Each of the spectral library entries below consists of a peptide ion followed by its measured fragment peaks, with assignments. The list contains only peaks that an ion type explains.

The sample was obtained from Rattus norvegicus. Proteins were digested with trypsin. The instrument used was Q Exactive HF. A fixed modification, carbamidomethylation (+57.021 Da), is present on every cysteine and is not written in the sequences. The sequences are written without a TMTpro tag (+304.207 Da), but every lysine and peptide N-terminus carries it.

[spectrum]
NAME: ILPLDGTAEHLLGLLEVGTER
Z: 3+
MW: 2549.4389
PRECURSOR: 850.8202
110.071 [65] "imm. H"
175.119 [10] "y1"
201.087 [2] "internal AE"
223.155 [5] "internal HL-CO"
251.150 [7] "internal HL"
267.109 [4] "internal EH"
305.214 [4] "intact tag"
326.171 [7] "internal PLD"
338.146 [2] "internal AEH"
380.193 [3] "internal EHL"
383.192 [2] "internal PLDG"
390.304 [4] "a1"
418.298 [19] "b1"
462.230 [6] "y4"
531.383 [44] "b2"
544.272 [2] "y5-NH3"
561.299 [13] "y5"
628.435 [6] "b3"
690.342 [10] "y6"
741.520 [13] "b4"
803.426 [19] "y7"
856.546 [25] "b5"
913.568 [11] "b6"
916.510 [14] "y8"
955.516 [2] "y9-H2O"
973.531 [84] "y9"
986.620 [2] "a7"
996.604 [13] "b7-H2O"
1014.615 [14] "b7"
1067.081 [3] "y20^2+"
1067.641 [11] "b8-H2O"
1085.652 [9] "b8"
1086.615 [100] "y10"
1186.706 [4] "a9"
1196.685 [2] "b9-H2O"
1199.699 [56] "y11"
1214.695 [59] "b9"
1323.759 [16] "a10"
1333.744 [6] "b10-H2O"
1336.759 [31] "y12"
1351.754 [61] "b10"
1436.843 [9] "a11"
1446.830 [3] "b11-H2O"
1447.792 [2] "y13-H2O"
1464.839 [27] "b11"
1465.801 [9] "y13"
1536.838 [7] "y14"
1577.922 [12] "b12"
1634.943 [14] "b13"
1694.905 [13] "y16"
1720.035 [2] "a14"
1748.029 [5] "b14"
1809.934 [4] "y17"
1923.017 [2] "y18"
1990.153 [4] "b16"
2002.060 [4] "y19-H2O"
2020.071 [23] "y19"
2115.138 [3] "y20-H2O"
2550.444 [36] "p"
How sure: very high

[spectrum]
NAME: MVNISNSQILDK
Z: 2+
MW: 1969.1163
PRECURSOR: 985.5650
214.118 [1] "internal VN"
305.215 [17] "intact tag"
408.260 [9] "a1"
436.255 [35] "b1"
451.320 [46] "y1"
507.329 [5] "a2"
535.323 [20] "b2"
566.347 [19] "y2"
621.372 [3] "a3"
649.366 [35] "b3"
679.431 [28] "y3"
734.456 [10] "a4"
762.450 [29] "b4"
792.515 [14] "y4"
831.471 [3] "b5-H2O"
849.482 [14] "b5"
903.551 [3] "y5-NH3"
920.573 [5] "y5"
935.526 [2] "a6"
945.516 [3] "b6-H2O"
963.524 [12] "b6"
1007.606 [13] "y6"
1022.563 [2] "a7"
1032.547 [3] "b7-H2O"
1050.558 [16] "b7"
1121.649 [9] "y7"
1150.621 [4] "a8"
1160.603 [5] "b8-H2O"
1178.615 [22] "b8"
1191.659 [2] "y8-NH3"
1208.681 [22] "y8"
1263.705 [3] "a9"
1274.674 [5] "b9-NH3"
1291.701 [18] "b9"
1321.766 [6] "y9"
1387.754 [2] "b10-NH3"
1404.784 [9] "b10"
1435.809 [12] "y10"
1502.787 [4] "b11-NH3"
1517.852 [1] "y11-NH3"
1534.875 [7] "y11"
1970.123 [100] "p"
How sure: very high

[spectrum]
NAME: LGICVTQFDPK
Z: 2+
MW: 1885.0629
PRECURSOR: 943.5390
120.081 [5] "imm. F"
305.215 [15] "intact tag"
390.304 [8] "a1"
418.298 [31] "b1"
451.320 [16] "y1"
474.235 [2] "internal ICVT"
475.320 [11] "b2"
548.373 [100] "y2"
560.409 [5] "a3"
588.404 [14] "b3"
663.400 [8] "y3"
810.469 [6] "y4"
819.509 [3] "a5"
847.503 [13] "b5"
921.501 [2] "y5-NH3"
930.541 [3] "b6-H2O"
934.536 [2] "p-H2O^2+"
948.552 [9] "b6"
1039.574 [8] "y6"
1058.603 [4] "b7-H2O"
1076.618 [9] "b7"
1138.645 [2] "y7"
1195.685 [2] "a8"
1223.678 [7] "b8"
1298.673 [7] "y8"
1338.705 [52] "b9"
1468.784 [6] "y10"
How sure: very high